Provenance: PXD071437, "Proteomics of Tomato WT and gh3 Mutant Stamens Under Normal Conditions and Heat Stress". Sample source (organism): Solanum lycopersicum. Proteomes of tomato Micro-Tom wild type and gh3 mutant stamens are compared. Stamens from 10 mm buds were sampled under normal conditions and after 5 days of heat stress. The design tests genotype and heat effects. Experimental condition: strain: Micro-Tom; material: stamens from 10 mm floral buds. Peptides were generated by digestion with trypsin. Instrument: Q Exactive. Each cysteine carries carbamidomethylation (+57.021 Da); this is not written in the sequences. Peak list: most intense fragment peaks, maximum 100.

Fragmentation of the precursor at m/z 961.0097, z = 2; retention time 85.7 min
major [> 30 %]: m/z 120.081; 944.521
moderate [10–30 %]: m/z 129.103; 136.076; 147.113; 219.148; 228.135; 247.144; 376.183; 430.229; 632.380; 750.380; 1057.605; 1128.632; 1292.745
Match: VQPGTFYALPQSPQLFK
Confidence: 90%
Modified residues: none
Molecular formula: C92H137N21O24
Monoisotopic mass: 1920.0145 Da
Bonds covered: 6 of 16
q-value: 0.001
Order not fixed by the main ion series: V1-Q2, P3-Y7, P10-S12, P13-F16
Fragment ions: 147.113 (y1 +K), 632.380 (y5), 944.521 (y8 +PQS), 1057.605 (y9 +L), 1128.632 (y10 +A), 228.135 (b2 +VQ), 129.103 (y1-18), 120.081 (imm F), 136.076 (imm Y)